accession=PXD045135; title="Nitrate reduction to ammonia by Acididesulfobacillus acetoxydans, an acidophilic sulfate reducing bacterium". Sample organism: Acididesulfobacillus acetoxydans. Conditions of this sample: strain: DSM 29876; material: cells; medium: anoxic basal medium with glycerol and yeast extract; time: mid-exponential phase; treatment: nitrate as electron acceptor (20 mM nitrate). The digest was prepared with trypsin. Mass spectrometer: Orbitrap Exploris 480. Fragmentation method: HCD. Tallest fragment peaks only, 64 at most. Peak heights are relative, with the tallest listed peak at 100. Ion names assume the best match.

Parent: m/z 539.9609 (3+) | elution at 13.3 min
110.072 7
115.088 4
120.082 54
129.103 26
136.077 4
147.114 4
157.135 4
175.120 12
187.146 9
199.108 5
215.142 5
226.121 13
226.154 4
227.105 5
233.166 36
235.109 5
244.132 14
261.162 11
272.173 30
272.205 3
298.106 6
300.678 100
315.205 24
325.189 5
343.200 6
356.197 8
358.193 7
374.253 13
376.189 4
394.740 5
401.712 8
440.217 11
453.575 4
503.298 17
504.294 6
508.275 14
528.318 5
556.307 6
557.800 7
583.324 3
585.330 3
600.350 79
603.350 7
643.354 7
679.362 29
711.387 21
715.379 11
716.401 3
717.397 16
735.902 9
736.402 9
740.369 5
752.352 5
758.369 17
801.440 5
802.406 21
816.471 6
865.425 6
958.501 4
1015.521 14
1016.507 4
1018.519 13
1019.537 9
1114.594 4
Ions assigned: 175.120 [y1], 374.253 [y3], 503.298 [y4], 600.350 [y5], 300.678 [y5²⁺], 715.379 [y6], 358.193 [y6²⁺], 802.406 [y7], 401.712 [y7²⁺], 958.501 [y9], 1015.521 [y10], 1114.594 [y11], 557.800 [y11²⁺], 679.362 [y13²⁺], 735.902 [y14²⁺], 261.162 [b2], 376.189 [b3], 603.350 [b5], 717.397 [b7], 816.471 [b8], 1018.519 [b10], 583.324 [y5-NH3], 244.132 [b4-NH3²⁺], 643.354 [b6-NH3], 233.166 [a2], 199.108 [int(PE-CO)], 227.105 [int(PE)], 343.200 [int(DKV)], 120.082 [imm. F], 736.402 [y14²⁺ isotope]
Rank 1: FLDKVGGVSDPEAKR
How sure: 0.99
Mods: none
Error: +5.3 ppm
Intensity explained: 65%
Precursor neutral mass: 1616.861 Da
Residues whose order the peaks leave open: A13-K14